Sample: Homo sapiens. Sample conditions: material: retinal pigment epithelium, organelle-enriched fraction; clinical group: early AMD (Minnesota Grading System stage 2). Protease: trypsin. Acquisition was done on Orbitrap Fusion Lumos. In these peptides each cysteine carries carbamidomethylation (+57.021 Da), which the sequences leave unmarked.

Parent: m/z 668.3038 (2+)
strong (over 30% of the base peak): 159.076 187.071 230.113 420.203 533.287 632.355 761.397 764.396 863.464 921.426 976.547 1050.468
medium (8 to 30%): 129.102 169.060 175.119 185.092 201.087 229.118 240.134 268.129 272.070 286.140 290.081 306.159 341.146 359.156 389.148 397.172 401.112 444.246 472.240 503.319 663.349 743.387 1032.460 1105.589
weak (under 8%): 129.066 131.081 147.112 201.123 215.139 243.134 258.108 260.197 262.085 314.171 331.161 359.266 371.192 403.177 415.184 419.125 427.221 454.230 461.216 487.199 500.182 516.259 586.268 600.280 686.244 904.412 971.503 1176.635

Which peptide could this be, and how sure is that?
EGVECEVINMR - 0.99

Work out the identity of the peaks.
y7 (921.426); y8 (1050.468); y4 (533.287); y6 (761.397); y5 (632.355); y3 (420.203); a2 (159.076); b2 (187.071); int EC (290.081); b2-18 (169.060); y8-18 (1032.460); y1 (175.119); b4-18 (397.172); b3-18 (268.129); b3 (286.140); y2 (306.159); int VE (229.118); int ECE-18 (401.112); int EC-18 (272.070); int VEC (389.148); y6-18 (743.387); y3-17 (403.177); int EC-28 (262.085); int ECE (419.125); int VE-28 (201.123); b4 (415.184); y4-17 (516.259); b6-18 (686.244); y7^2 (461.216)
Apparently also in the isolation window: TGAELVTCGSVLK, charge 2, m/z 667.85; its peaks: y1 (147.112); b3 (230.113); y2 (260.197); b4 (359.156); y3 (359.266); b5 (472.240); y5 (503.319); y6 (663.349); y7 (764.396); y8 (863.464); y9 (976.547); y10 (1105.589); y11 (1176.635)